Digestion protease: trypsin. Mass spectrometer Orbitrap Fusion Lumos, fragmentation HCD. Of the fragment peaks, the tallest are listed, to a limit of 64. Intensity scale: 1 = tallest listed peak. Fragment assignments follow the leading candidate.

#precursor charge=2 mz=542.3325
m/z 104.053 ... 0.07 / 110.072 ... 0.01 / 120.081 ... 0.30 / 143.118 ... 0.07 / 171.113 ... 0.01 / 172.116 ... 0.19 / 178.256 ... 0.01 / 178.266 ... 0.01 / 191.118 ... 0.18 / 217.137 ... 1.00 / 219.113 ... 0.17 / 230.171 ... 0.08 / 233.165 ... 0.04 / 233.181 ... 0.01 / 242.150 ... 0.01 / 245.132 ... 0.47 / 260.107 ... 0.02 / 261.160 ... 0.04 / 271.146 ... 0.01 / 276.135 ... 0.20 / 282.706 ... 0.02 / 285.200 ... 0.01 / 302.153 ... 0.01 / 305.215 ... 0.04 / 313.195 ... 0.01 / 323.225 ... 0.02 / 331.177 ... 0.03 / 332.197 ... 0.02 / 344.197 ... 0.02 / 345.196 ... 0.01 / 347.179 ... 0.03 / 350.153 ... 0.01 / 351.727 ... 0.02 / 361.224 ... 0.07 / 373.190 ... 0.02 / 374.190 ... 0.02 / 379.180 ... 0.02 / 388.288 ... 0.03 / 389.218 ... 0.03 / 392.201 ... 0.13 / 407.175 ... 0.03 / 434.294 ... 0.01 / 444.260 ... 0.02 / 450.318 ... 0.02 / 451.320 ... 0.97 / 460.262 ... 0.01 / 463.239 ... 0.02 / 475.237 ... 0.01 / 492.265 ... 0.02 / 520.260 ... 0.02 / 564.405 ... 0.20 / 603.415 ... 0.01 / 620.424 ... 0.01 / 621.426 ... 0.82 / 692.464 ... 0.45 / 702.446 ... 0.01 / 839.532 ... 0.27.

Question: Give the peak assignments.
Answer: 104.053 = immonium M | 120.081 = immonium F | 143.118 = int GI-CO | 171.113 = int GI | 191.118 = int FA-CO | 217.137 = a(2) | 219.113 = int FA | 233.165 = int IF-CO | 242.150 = int AGI | 245.132 = b(2) | 261.160 = int IF | 276.135 = int FAG | 305.215 = intact tag | 332.197 = int IFA | 374.190 = b(3)-H2O | 389.218 = int IFAG | 392.201 = b(3) | 434.294 = y(1)-NH3 | 451.320 = y(1) | 463.239 = b(4) | 492.265 = a(5) | 520.260 = b(5) | 564.405 = y(2) | 603.415 = y(3)-H2O | 621.426 = y(3) | 692.464 = y(4) | 839.532 = y(5)

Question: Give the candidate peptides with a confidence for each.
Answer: MIFAGIK(+304.21) (probable, 95%)

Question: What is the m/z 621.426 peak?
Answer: The annotation at m/z 621.426 is y(3), which stands for the last 3 residues (GIK), charge 1+.